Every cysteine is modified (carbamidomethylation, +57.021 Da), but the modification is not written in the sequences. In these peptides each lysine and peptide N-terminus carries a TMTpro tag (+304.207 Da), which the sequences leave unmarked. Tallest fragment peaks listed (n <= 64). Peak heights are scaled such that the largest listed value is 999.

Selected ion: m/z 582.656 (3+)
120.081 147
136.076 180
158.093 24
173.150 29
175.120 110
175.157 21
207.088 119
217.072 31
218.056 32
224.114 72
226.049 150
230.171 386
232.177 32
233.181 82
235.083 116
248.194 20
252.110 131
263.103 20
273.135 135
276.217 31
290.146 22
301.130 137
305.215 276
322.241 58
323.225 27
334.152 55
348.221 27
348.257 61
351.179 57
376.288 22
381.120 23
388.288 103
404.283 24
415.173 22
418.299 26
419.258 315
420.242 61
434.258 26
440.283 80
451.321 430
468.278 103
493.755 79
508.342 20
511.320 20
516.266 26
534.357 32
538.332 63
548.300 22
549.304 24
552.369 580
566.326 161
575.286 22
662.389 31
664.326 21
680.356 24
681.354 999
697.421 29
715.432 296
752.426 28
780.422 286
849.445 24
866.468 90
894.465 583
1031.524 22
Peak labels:
F immonium 120.081
Y immonium 136.076
internal-NH-CO 224.114
internal-NH 252.110
internal-FD 263.103
internal-HY-CO 273.135
internal-HY 301.130
tag ion 305.215
internal-VNH 351.179
internal-NHY 415.173
b1 419.258
y1 451.321
b6^2 516.266
y2-H2O 534.357
a2 538.332
b2-NH3 549.304
y2 552.369
b2 566.326
b3-NH3 664.326
b3 681.354
y3-H2O 697.421
y3 715.432
a4 752.426
b4 780.422
a5 866.468
b5 894.465
b6 1031.524
Interpretation: NFDVNHYTK - almost certain, 99%
Modified residues: only the fixed ones; Explained intensity: 71%; Cleavages seen: 8 of 8; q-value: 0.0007; Protein: Syndetin (Vps50, F1LSG8); Protein positions: 247-255; Measured neutral mass: 1744.946 Da

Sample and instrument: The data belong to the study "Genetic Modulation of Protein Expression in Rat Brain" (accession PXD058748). The analysed material came from Rattus norvegicus. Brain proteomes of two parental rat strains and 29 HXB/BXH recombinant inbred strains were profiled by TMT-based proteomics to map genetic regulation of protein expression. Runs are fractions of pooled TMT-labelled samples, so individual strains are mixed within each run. Experimental condition: material: whole brain. The peptides result from digestion with trypsin. Setup: Orbitrap Fusion, HCD.